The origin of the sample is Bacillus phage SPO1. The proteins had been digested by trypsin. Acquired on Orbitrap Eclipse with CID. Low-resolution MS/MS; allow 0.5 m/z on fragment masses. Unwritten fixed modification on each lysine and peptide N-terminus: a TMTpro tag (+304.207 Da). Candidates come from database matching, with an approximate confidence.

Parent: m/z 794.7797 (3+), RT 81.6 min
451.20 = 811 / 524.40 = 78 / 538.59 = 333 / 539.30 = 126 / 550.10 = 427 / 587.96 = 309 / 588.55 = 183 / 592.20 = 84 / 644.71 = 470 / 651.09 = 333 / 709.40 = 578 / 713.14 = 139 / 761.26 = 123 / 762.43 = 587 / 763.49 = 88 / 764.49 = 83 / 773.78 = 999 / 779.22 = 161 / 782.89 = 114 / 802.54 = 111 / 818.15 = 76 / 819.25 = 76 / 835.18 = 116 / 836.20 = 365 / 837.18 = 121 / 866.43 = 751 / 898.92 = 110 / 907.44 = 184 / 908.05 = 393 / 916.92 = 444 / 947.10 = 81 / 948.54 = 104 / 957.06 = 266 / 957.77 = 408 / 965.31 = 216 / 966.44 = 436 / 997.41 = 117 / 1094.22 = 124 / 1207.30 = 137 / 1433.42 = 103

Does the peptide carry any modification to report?
No.

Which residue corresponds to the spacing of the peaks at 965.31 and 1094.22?
Gap of 128.91 observed, consistent with residue mass 129.04 for glutamate (E).

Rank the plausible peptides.
HIGTPHEVLEEGQTVK
ID confidence: 99%

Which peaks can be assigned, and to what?
| m/z | ion |
|---|---|
| 773.78 | b11^2+ |
| 451.20 | y1 |
| 866.43 | b13^2+ |
| 709.40 | b10^2+ |
| 644.71 | b9^2+ or b15^3+ |
| 916.92 | b14^2+ |
| 966.44 | b15^2+ |
| 550.10 | y2 |
| 836.20 | y5 |
| 538.59 | b7^2+ |
| 651.09 | y3 |
| 587.96 | b8^2+ |
| 965.31 | y6 |
| 779.22 | y4 |
| 713.14 | b4 |
| 1207.30 | y8 |
| 1094.22 | y7 |
| 761.26 | y4-18 |
| 837.18 | y5 13C |
| 835.18 | y12^2+ |
| 802.54 | b12^2+ |
| 947.10 | b6 or y6-18 |
| 818.15 | y5-18 |

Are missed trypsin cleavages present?
No missed cleavages.

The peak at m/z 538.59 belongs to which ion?
m/z 538.59: b7^2+, the first 7 residues (HIGTPHE), charge 2+.